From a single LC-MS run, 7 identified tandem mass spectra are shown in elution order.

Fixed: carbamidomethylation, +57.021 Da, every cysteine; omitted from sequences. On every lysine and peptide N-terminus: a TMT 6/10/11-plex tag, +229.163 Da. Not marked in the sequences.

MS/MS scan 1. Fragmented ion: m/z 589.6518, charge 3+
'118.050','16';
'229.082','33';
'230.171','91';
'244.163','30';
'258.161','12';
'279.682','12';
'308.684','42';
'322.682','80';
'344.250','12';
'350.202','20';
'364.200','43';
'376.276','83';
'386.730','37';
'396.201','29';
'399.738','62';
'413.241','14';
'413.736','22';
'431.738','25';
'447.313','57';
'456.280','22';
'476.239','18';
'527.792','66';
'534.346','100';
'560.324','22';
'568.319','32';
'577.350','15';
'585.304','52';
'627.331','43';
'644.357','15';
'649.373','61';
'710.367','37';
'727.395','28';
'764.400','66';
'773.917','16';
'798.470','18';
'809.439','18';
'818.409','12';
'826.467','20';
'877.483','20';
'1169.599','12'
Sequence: REEM(+15.99)VLDDSAK
ID confidence: 99%
Share of listed intensity explained: 53% | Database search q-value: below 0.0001 | Protein match: Sarcoplasmic/endoplasmic reticulum calcium ATPase 1 (Atp2a1, Q8R429) | Precursor neutral mass: 1765.934 Da
Fragment assignments:
m/z 534.346: y3
m/z 230.171: whole tag
m/z 376.276: y1
m/z 322.682: b3^2
m/z 764.400: y5
m/z 649.373: y4
m/z 447.313: y2
m/z 627.331: b3-NH3
m/z 568.319: precursor-CH4SO^3
m/z 396.201: b4^2
m/z 727.395: b4-CH4SO
m/z 877.483: y6
m/z 826.467: b5-CH4SO
m/z 644.357: b3
m/z 1169.599: b8-CH4SO
m/z 258.161: b2^2

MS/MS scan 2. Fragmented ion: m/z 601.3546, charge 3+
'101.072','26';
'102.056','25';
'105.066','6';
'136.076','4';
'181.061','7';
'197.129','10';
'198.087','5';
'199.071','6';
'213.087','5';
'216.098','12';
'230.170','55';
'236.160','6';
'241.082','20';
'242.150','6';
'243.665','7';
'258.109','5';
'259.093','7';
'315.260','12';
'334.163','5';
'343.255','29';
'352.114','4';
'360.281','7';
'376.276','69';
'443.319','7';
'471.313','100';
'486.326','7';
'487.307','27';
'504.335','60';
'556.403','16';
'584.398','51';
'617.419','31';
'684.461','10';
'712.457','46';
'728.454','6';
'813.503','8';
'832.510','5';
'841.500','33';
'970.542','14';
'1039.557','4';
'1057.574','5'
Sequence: LQLQEESQLQK
ID confidence: 99%
Share of listed intensity explained: 91% | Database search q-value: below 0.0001 | Protein match: Hydroxysteroid dehydrogenase-like protein 2 (Hsdl2, Q2TPA8) | Precursor neutral mass: 1801.042 Da
Fragment assignments:
m/z 471.313: b2
m/z 376.276: y1
m/z 504.335: y2
m/z 230.170: whole tag
m/z 584.398: b3
m/z 712.457: b4
m/z 841.500: b5
m/z 617.419: y3
m/z 343.255: b1
m/z 487.307: y2-NH3
m/z 101.072: Imm-Q
m/z 102.056: Imm-E
m/z 241.082: int EE-H2O
m/z 556.403: a3
m/z 970.542: b6
m/z 216.098: int SQ
m/z 315.260: a1
m/z 684.461: a4
m/z 813.503: a5
m/z 486.326: y2-H2O
m/z 259.093: int EE
m/z 443.319: a2
m/z 728.454: y4-NH3
m/z 242.150: int QL
m/z 1057.574: b7
m/z 198.087: int SQ-H2O
m/z 258.109: int QE
m/z 832.510: y5
m/z 1039.557: b7-H2O

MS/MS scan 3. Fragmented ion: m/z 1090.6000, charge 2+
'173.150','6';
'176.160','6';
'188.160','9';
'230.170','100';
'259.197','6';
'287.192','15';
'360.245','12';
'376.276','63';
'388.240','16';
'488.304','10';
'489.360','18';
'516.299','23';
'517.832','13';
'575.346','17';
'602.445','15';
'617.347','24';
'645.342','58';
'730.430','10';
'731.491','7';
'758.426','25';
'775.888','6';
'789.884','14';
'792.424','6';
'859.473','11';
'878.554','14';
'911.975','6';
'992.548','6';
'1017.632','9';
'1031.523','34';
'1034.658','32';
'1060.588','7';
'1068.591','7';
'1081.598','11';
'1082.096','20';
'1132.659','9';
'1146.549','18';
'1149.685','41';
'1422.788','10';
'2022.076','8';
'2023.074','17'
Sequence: GTQEITGDDRFELIK
ID confidence: 90%
Share of listed intensity explained: 87% | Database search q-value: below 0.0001 | Protein match: Titin (Ttn, A2ASS6) | Precursor neutral mass: 2179.185 Da
Fragment assignments:
m/z 230.170: whole tag
m/z 376.276: y1
m/z 645.342: b4
m/z 1149.685: y7
m/z 1031.523: b8
m/z 1034.658: y6
m/z 758.426: b5
m/z 617.347: a4
m/z 516.299: b3
m/z 1082.096: precursor-NH3^2
m/z 489.360: y2
m/z 1146.549: b9
m/z 575.346: y7^2
m/z 388.240: b2
m/z 602.445: y3
m/z 287.192: b1
m/z 878.554: y5
m/z 789.884: b12^2
m/z 360.245: a2
m/z 859.473: b6
m/z 1081.598: precursor-H2O^2
m/z 730.430: a5
m/z 488.304: a3
m/z 1422.788: y10
m/z 1132.659: y7-NH3
m/z 1017.632: y6-NH3
m/z 731.491: y4
m/z 259.197: a1

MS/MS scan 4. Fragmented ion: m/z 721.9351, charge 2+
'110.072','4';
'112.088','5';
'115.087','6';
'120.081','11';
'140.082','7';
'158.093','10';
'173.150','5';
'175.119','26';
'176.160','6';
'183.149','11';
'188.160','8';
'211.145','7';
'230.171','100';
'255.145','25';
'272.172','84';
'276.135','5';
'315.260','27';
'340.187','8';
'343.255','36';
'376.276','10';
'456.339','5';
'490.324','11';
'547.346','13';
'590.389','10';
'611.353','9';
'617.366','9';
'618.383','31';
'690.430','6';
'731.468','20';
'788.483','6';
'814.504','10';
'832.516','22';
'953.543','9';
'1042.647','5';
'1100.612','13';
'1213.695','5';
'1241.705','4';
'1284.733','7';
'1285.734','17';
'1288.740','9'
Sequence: LFGALTPLEPR
ID confidence: 99%
Share of listed intensity explained: 82% | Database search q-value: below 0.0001 | Protein match: AP-3 complex subunit delta-1 (Ap3d1, O54774) | Precursor neutral mass: 1441.856 Da
Fragment assignments:
m/z 230.171: whole tag
m/z 272.172: y2
m/z 343.255: b1
m/z 618.383: b4
m/z 315.260: a1
m/z 175.119: y1
m/z 255.145: y2-NH3
m/z 832.516: b6
m/z 731.468: b5
m/z 1100.612: y10
m/z 547.346: b3
m/z 490.324: b2
m/z 120.081: Imm-F
m/z 183.149: int PL-CO
m/z 814.504: b6-H2O
m/z 590.389: a4
m/z 158.093: y1-NH3
m/z 611.353: y5
m/z 953.543: y9
m/z 340.187: int PLE
m/z 211.145: int PL
m/z 112.088: Imm-R-NH3
m/z 276.135: int FGA
m/z 1042.647: b8

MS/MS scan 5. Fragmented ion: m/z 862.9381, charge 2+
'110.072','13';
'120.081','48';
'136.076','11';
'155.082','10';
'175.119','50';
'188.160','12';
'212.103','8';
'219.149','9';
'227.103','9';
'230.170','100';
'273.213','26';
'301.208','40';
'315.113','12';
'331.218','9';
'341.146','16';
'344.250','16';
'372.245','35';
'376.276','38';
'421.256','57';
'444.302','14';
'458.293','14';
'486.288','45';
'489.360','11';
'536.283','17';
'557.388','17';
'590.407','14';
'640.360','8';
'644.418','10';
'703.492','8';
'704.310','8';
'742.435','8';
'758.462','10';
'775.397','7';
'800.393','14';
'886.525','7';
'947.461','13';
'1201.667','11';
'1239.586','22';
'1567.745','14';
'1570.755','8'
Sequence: AANPGCFLEDFVR
ID confidence: 99%
Share of listed intensity explained: 68% | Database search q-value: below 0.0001 | Protein match: Rab3 GTPase-activating protein catalytic subunit (Rab3gap1, Q80UJ7) | Precursor neutral mass: 1723.862 Da
Fragment assignments:
m/z 230.170: whole tag
m/z 421.256: y3
m/z 175.119: y1
m/z 120.081: Imm-F
m/z 486.288: b3
m/z 301.208: b1
m/z 372.245: b2
m/z 273.213: a1
m/z 1239.586: y10
m/z 536.283: y4
m/z 344.250: a2
m/z 800.393: b6
m/z 458.293: a3
m/z 947.461: b7
m/z 315.113: int PGC
m/z 155.082: int PG
m/z 212.103: int NP
m/z 640.360: b5
m/z 704.310: int PGCFLE
Probable co-eluting peptide: TILSNQTVDIPENVEITLK (3+, m/z 862.50): y1 376.276, b2 444.302, y2 489.360, b3 557.388, y3 590.407, b4 644.418, y4 703.492, b5 758.462, b6 886.525, b9 1201.667

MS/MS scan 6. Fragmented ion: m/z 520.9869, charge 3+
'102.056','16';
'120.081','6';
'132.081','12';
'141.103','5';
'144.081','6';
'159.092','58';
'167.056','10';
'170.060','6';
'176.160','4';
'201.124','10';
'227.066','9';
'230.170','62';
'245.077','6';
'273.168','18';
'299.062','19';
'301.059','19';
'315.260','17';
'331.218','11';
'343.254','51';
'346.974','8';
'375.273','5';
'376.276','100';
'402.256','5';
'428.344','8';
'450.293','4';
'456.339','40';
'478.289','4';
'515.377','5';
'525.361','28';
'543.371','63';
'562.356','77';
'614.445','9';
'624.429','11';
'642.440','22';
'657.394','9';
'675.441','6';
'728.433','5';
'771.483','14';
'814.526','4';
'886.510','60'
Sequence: LISVEDLWK
ID confidence: 99%
Share of listed intensity explained: 83% | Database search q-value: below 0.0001 | Protein match: Stromal interaction molecule 1 (Stim1, P70302) | Precursor neutral mass: 1559.939 Da
Fragment assignments:
m/z 376.276: y1
m/z 562.356: y2
m/z 543.371: b3
m/z 230.170: whole tag
m/z 886.510: b6
m/z 159.092: Imm-W
m/z 343.254: b1
m/z 456.339: b2
m/z 525.361: b3-H2O
m/z 642.440: b4
m/z 273.168: y2-NH3^2
m/z 315.260: a1
m/z 102.056: Imm-E
m/z 771.483: b5
m/z 624.429: b4-H2O
m/z 201.124: int IS
m/z 614.445: a4
m/z 227.066: int ED-H2O
m/z 428.344: a2
m/z 245.077: int ED
m/z 675.441: y3
m/z 515.377: a3

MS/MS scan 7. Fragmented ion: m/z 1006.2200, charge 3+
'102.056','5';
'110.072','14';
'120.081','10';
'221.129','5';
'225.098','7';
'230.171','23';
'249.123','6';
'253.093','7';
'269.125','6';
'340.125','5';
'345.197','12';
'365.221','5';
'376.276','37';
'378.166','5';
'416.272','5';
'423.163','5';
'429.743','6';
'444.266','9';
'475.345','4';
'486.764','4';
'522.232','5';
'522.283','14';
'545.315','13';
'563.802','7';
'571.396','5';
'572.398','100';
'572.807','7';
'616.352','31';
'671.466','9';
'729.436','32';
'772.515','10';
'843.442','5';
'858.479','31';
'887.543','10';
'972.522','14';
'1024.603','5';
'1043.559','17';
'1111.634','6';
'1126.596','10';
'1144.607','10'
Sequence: DVTALENATVTFEVSVSHDTVPVK
ID confidence: 99%
Share of listed intensity explained: 87% | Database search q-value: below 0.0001 | Protein match: Titin (Ttn, A2ASS6) | Precursor neutral mass: 3015.638 Da
Fragment assignments:
m/z 572.398: y3
m/z 376.276: y1
m/z 729.436: b5
m/z 616.352: b4
m/z 858.479: b6
m/z 230.171: whole tag
m/z 1043.559: b8
m/z 972.522: b7
m/z 110.072: Imm-H
m/z 545.315: b3
m/z 345.197: b1
m/z 772.515: y5
m/z 120.081: Imm-F
m/z 1126.596: b9-H2O
m/z 887.543: y6
m/z 1144.607: b9
m/z 671.466: y4
m/z 444.266: b2
m/z 253.093: int HD
m/z 225.098: int SH
m/z 249.123: int TF
m/z 1111.634: y8
m/z 221.129: int TF-CO
m/z 416.272: a2
m/z 1024.603: y7
m/z 378.166: int TFE
m/z 340.125: int SHD
m/z 102.056: Imm-E
m/z 475.345: y2

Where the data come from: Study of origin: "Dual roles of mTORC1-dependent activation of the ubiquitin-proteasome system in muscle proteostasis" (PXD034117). Source species: Mus musculus. The sample: material: skeletal muscle. Enzyme: trypsin. Spectrometer: Q Exactive HF.